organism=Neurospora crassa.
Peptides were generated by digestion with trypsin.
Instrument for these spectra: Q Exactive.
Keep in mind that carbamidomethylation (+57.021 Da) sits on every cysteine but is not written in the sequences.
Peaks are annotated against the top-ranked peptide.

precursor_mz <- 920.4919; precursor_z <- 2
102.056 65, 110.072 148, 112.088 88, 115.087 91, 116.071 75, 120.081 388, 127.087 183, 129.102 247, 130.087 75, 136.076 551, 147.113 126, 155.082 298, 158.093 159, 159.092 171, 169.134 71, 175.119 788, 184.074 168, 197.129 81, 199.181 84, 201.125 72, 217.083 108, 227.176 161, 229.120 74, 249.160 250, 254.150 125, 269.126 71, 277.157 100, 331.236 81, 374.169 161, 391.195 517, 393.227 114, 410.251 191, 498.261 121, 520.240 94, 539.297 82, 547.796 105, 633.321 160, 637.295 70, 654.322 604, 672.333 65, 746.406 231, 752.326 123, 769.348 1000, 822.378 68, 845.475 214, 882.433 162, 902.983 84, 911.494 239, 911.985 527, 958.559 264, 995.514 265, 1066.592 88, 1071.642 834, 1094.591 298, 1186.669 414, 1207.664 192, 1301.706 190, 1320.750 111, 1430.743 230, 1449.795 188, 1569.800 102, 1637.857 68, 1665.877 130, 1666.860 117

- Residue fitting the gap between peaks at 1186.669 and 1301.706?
  The step is 115.037; aspartate (D) has residue mass 115.027 and matches it.

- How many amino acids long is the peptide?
  Residues: 16.

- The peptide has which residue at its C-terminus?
  R, arginine.

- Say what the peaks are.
  175.12 = y1, 391.20 = y3, 520.24 = y4, 633.32 = y5, 746.41 = y6, 845.48 = y7, 958.56 = y8, 1071.64 = y9, 1186.67 = y10, 1301.71 = y11, 1430.74 = y12, 155.08 = b2, 254.15 = b3, 410.25 = b4, 539.30 = b5, 654.32 = b6, 769.35 = b7, 882.43 = b8, 995.51 = b9, 498.26 = b9²⁺, 1094.59 = b10, 547.80 = b10²⁺, 1207.66 = b11, 1320.75 = b12, 1449.80 = b13, 1665.88 = b15, 158.09 = y1-NH3, 374.17 = y3-NH3, 1569.80 = y13-NH3, 393.23 = b4-NH3, 637.30 = b6-NH3, 752.33 = b7-NH3, 127.09 = a2, 1066.59 = a10, 911.49 = prec-H2O²⁺, 911.99 = prec-NH3²⁺, 169.13 = PV-CO internal, 197.13 = PV internal, 199.18 = IL-CO internal, 201.13 = DI-CO internal, 217.08 = ES internal, 227.18 = IL internal, 229.12 = DI internal, 102.06 = immonium E, 112.09 = immonium R-NH3

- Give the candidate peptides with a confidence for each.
  #1 GPVREDDILVLLESER (99%)

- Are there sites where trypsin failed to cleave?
  Uncut after R4; total 1.